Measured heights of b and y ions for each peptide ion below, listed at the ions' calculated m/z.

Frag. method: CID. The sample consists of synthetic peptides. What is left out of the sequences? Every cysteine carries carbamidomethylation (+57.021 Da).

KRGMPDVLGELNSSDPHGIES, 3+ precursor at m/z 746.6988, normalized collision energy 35
moz 800.39 | rel 999 | annotation b15++
moz 639.31 | rel 470 | annotation y6
moz 598.83 | rel 200 | annotation b11++
moz 655.85 | rel 120 | annotation b12++
moz 1042.44 | rel 120 | annotation y10
moz 1002.50 | rel 110 | annotation b19++
moz 699.36 | rel 90 | annotation b13++
moz 542.26 | rel 80 | annotation y5
moz 727.84 | rel 70 | annotation y14++
moz 685.35 | rel 60 | annotation b6
moz 841.37 | rel 60 | annotation y8
moz 928.40 | rel 60 | annotation y9
moz 897.50 | rel 50 | annotation b8
moz 917.45 | rel 50 | annotation b17++
moz 449.25 | rel 40 | annotation b8++
moz 642.79 | rel 30 | annotation y12++
moz 784.41 | rel 30 | annotation b7
moz 1155.53 | rel 30 | annotation y11
moz 405.20 | rel 20 | annotation y4
moz 473.27 | rel 20 | annotation b4
moz 671.30 | rel 20 | annotation y13++
moz 945.96 | rel 20 | annotation b18++
moz 954.52 | rel 20 | annotation b9
moz 1055.50 | rel 20 | annotation y20++
moz 1083.56 | rel 20 | annotation b10
moz 1341.59 | rel 20 | annotation y13
moz 392.71 | rel 10 | annotation b7++
moz 578.27 | rel 10 | annotation y11++
moz 777.38 | rel 10 | annotation y15++

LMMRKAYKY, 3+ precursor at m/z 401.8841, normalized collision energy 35
moz 480.26 | rel 999 | annotation y7++
moz 545.78 | rel 839 | annotation y8++
moz 511.79 | rel 150 | annotation b8++
moz 245.13 | rel 40 | annotation b2
moz 182.08 | rel 30 | annotation y1
moz 366.21 | rel 30 | annotation b6++
moz 544.28 | rel 30 | annotation y4
moz 414.74 | rel 20 | annotation y6++
moz 473.24 | rel 20 | annotation y3
moz 310.18 | rel 10 | annotation y2
moz 330.69 | rel 10 | annotation b5++

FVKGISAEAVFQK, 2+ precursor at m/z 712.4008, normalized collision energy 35
moz 589.33 | rel 999 | annotation y11++
moz 1049.56 | rel 480 | annotation y10
moz 879.46 | rel 470 | annotation y8
moz 545.34 | rel 150 | annotation b5
moz 792.43 | rel 120 | annotation y7
moz 992.54 | rel 120 | annotation y9
moz 703.41 | rel 110 | annotation b7
moz 1002.56 | rel 110 | annotation b10
moz 422.24 | rel 100 | annotation y3
moz 1177.66 | rel 90 | annotation y11
moz 592.35 | rel 70 | annotation y5
moz 432.26 | rel 60 | annotation b4
moz 903.49 | rel 60 | annotation b9
moz 521.31 | rel 50 | annotation y4
moz 632.38 | rel 50 | annotation b6
moz 638.87 | rel 50 | annotation y12++
moz 832.46 | rel 50 | annotation b8
moz 1149.63 | rel 50 | annotation b11
moz 639.35 | rel 40 | annotation b12++
moz 721.39 | rel 40 | annotation y6
moz 1277.69 | rel 40 | annotation b12
moz 575.32 | rel 30 | annotation b11++
moz 275.17 | rel 20 | annotation y2
moz 375.24 | rel 20 | annotation b3
moz 440.23 | rel 20 | annotation y8++
moz 452.25 | rel 20 | annotation b9++
moz 247.14 | rel 10 | annotation b2

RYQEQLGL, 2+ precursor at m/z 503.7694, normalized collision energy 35
moz 818.42 | rel 999 | annotation b6
moz 438.22 | rel 919 | annotation b7++
moz 705.33 | rel 480 | annotation b5
moz 189.12 | rel 410 | annotation y2
moz 875.44 | rel 370 | annotation b7
moz 409.71 | rel 300 | annotation b6++
moz 302.21 | rel 230 | annotation y3
moz 448.23 | rel 150 | annotation b3
moz 430.27 | rel 110 | annotation y4
moz 577.27 | rel 100 | annotation b4
moz 559.31 | rel 90 | annotation y5
moz 353.17 | rel 50 | annotation b5++
moz 687.37 | rel 30 | annotation y6
moz 320.17 | rel 20 | annotation b2

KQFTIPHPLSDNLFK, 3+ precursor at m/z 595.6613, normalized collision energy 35
moz 819.94 | rel 999 | annotation b14++
moz 828.94 | rel 729 | annotation y14++
moz 764.91 | rel 539 | annotation y13++
moz 467.26 | rel 509 | annotation y8++
moz 933.50 | rel 470 | annotation y8
moz 584.31 | rel 360 | annotation y10++
moz 852.47 | rel 280 | annotation b7
moz 723.37 | rel 230 | annotation y6
moz 426.74 | rel 210 | annotation b7++
moz 746.40 | rel 160 | annotation b13++
moz 575.32 | rel 150 | annotation b10++
moz 521.31 | rel 140 | annotation y4
moz 715.41 | rel 130 | annotation b6
moz 618.36 | rel 120 | annotation b5
moz 632.84 | rel 120 | annotation b11++
moz 836.45 | rel 120 | annotation y7
moz 294.18 | rel 110 | annotation y2
moz 1167.62 | rel 90 | annotation y10
moz 418.73 | rel 70 | annotation y7++
moz 531.81 | rel 70 | annotation b9++
moz 689.86 | rel 60 | annotation b12++
moz 691.38 | rel 60 | annotation y12++
moz 640.85 | rel 50 | annotation y11++
moz 404.23 | rel 30 | annotation b3
moz 475.27 | rel 30 | annotation b8++
moz 505.28 | rel 30 | annotation b4
moz 636.34 | rel 30 | annotation y5
moz 257.16 | rel 20 | annotation b2
moz 358.21 | rel 20 | annotation b6++
moz 535.79 | rel 20 | annotation y9++
moz 261.16 | rel 10 | annotation y4++
moz 318.67 | rel 10 | annotation y5++
moz 407.27 | rel 10 | annotation y3
moz 1062.61 | rel 10 | annotation b9
moz 1070.56 | rel 10 | annotation y9

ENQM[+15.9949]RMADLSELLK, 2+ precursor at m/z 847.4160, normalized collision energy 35
moz 702.44 | rel 999 | annotation y6
moz 992.39 | rel 908 | annotation b8
moz 806.33 | rel 818 | annotation b6
moz 661.28 | rel 363 | annotation b11++
moz 717.82 | rel 363 | annotation b12++
moz 782.89 | rel 363 | annotation y13++
moz 1434.64 | rel 363 | annotation b12
moz 1547.72 | rel 272 | annotation b13
moz 589.36 | rel 182 | annotation y5
moz 817.47 | rel 182 | annotation y7
moz 1105.48 | rel 182 | annotation b9
moz 1321.55 | rel 182 | annotation b11
moz 373.28 | rel 91 | annotation y3
moz 588.33 | rel 91 | annotation y10++
moz 774.36 | rel 91 | annotation b13++
moz 1192.51 | rel 91 | annotation b10
moz 1322.68 | rel 91 | annotation y11

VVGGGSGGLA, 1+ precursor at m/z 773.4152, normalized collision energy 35
moz 684.37 | rel 999 | annotation b9
moz 575.28 | rel 529 | annotation y8
moz 518.26 | rel 100 | annotation y7
moz 571.28 | rel 90 | annotation b8
moz 461.24 | rel 40 | annotation y6
moz 674.35 | rel 40 | annotation y9
moz 457.24 | rel 30 | annotation b6
moz 514.26 | rel 30 | annotation b7
moz 313.19 | rel 10 | annotation b4
moz 370.21 | rel 10 | annotation b5
moz 404.21 | rel 10 | annotation y5

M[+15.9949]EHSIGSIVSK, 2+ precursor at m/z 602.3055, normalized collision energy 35
moz 464.27 | rel 999 | annotation y9++
moz 790.47 | rel 559 | annotation y8
moz 590.35 | rel 420 | annotation y6
moz 970.47 | rel 350 | annotation b9
moz 927.53 | rel 300 | annotation y9
moz 703.43 | rel 270 | annotation y7
moz 234.14 | rel 200 | annotation y2
moz 414.14 | rel 150 | annotation b3
moz 871.40 | rel 150 | annotation b8
moz 333.21 | rel 110 | annotation y3
moz 501.18 | rel 110 | annotation b4
moz 1057.50 | rel 100 | annotation b10
moz 395.74 | rel 90 | annotation y8++
moz 533.33 | rel 80 | annotation y5
moz 614.26 | rel 70 | annotation b5
moz 758.31 | rel 60 | annotation b7
moz 446.30 | rel 50 | annotation y4
moz 528.79 | rel 50 | annotation y10++
moz 671.28 | rel 50 | annotation b6
moz 277.09 | rel 40 | annotation b2
moz 436.20 | rel 20 | annotation b8++
moz 1056.57 | rel 20 | annotation y10
moz 485.74 | rel 10 | annotation b9++

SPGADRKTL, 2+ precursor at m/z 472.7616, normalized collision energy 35
moz 429.25 | rel 999 | annotation y8++
moz 380.72 | rel 709 | annotation y7++
moz 407.21 | rel 509 | annotation b8++
moz 517.35 | rel 460 | annotation y4
moz 760.43 | rel 450 | annotation y7
moz 428.18 | rel 310 | annotation b5
moz 233.15 | rel 190 | annotation y2
moz 356.69 | rel 190 | annotation b7++
moz 712.37 | rel 190 | annotation b7
moz 185.09 | rel 170 | annotation b2
moz 703.41 | rel 140 | annotation y6
moz 632.37 | rel 120 | annotation y5
moz 313.15 | rel 70 | annotation b4
moz 352.21 | rel 50 | annotation y6++
moz 242.11 | rel 40 | annotation b3
moz 361.24 | rel 40 | annotation y3
moz 316.69 | rel 20 | annotation y5++
moz 813.42 | rel 20 | annotation b8
moz 857.48 | rel 20 | annotation y8

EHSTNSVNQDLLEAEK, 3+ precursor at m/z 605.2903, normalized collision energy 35
moz 530.27 | rel 999 | annotation y9++
moz 1059.53 | rel 619 | annotation y9
moz 755.33 | rel 470 | annotation b7
moz 817.43 | rel 370 | annotation y7
moz 589.32 | rel 290 | annotation y5
moz 556.73 | rel 260 | annotation b10++
moz 476.24 | rel 240 | annotation y4
moz 656.26 | rel 230 | annotation b6
moz 702.40 | rel 230 | annotation y6
moz 834.38 | rel 230 | annotation b15++
moz 378.17 | rel 220 | annotation b7++
moz 499.22 | rel 210 | annotation b9++
moz 945.49 | rel 150 | annotation y8
moz 669.82 | rel 140 | annotation b12++
moz 734.34 | rel 140 | annotation b13++
moz 347.19 | rel 130 | annotation y3
moz 473.25 | rel 120 | annotation y8++
moz 435.19 | rel 80 | annotation b8++
moz 769.86 | rel 80 | annotation b14++
moz 869.37 | rel 70 | annotation b8
moz 579.80 | rel 60 | annotation y10++
moz 613.28 | rel 50 | annotation b11++
moz 569.23 | rel 40 | annotation b5
moz 623.32 | rel 40 | annotation y11++
moz 276.16 | rel 30 | annotation y2
moz 351.71 | rel 30 | annotation y6++
moz 328.64 | rel 20 | annotation b6++
moz 774.38 | rel 20 | annotation y14++
moz 267.11 | rel 10 | annotation b2
moz 455.19 | rel 10 | annotation b4
moz 1112.46 | rel 10 | annotation b10

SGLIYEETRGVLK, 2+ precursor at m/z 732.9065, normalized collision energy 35
moz 1094.58 | rel 999 | annotation y9
moz 1205.62 | rel 809 | annotation b11
moz 1318.70 | rel 729 | annotation b12
moz 931.52 | rel 689 | annotation y8
moz 604.34 | rel 490 | annotation y10++
moz 673.44 | rel 440 | annotation y6
moz 802.48 | rel 440 | annotation y7
moz 547.80 | rel 430 | annotation y9++
moz 660.88 | rel 220 | annotation y11++
moz 1049.53 | rel 220 | annotation b9
moz 1207.67 | rel 200 | annotation y10
moz 258.14 | rel 190 | annotation b3
moz 689.39 | rel 190 | annotation y12++
moz 659.85 | rel 170 | annotation b12++
moz 260.20 | rel 150 | annotation y2
moz 1106.55 | rel 130 | annotation b10
moz 371.23 | rel 120 | annotation b4
moz 572.39 | rel 120 | annotation y5
moz 416.29 | rel 100 | annotation y4
moz 553.78 | rel 100 | annotation b10++
moz 401.74 | rel 90 | annotation y7++
moz 663.33 | rel 90 | annotation b6
moz 792.38 | rel 90 | annotation b7
moz 534.29 | rel 80 | annotation b5
moz 603.31 | rel 80 | annotation b11++
moz 525.27 | rel 70 | annotation b9++
moz 893.43 | rel 60 | annotation b8
moz 1320.75 | rel 40 | annotation y11
moz 359.27 | rel 30 | annotation y3
moz 466.26 | rel 20 | annotation y8++

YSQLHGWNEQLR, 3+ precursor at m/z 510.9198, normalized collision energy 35
moz 640.83 | rel 999 | annotation y10++
moz 684.34 | rel 749 | annotation y11++
moz 576.80 | rel 380 | annotation y9++
moz 659.35 | rel 240 | annotation y5
moz 251.10 | rel 200 | annotation b2
moz 545.30 | rel 200 | annotation y4
moz 416.26 | rel 170 | annotation y3
moz 520.26 | rel 170 | annotation y8++
moz 493.73 | rel 110 | annotation b8++
moz 436.71 | rel 100 | annotation b7++
moz 288.20 | rel 70 | annotation y2
moz 451.73 | rel 70 | annotation y7++
moz 622.28 | rel 60 | annotation b10++
moz 629.30 | rel 60 | annotation b5
moz 902.45 | rel 60 | annotation y7
moz 423.22 | rel 50 | annotation y6++
moz 558.25 | rel 50 | annotation b9++
moz 175.12 | rel 40 | annotation y1
moz 315.16 | rel 30 | annotation b5++
moz 379.16 | rel 30 | annotation b3
moz 492.25 | rel 30 | annotation b4
moz 872.40 | rel 30 | annotation b7
moz 330.18 | rel 20 | annotation y5++
moz 686.33 | rel 20 | annotation b6
moz 845.43 | rel 20 | annotation y6
moz 678.82 | rel 10 | annotation b11++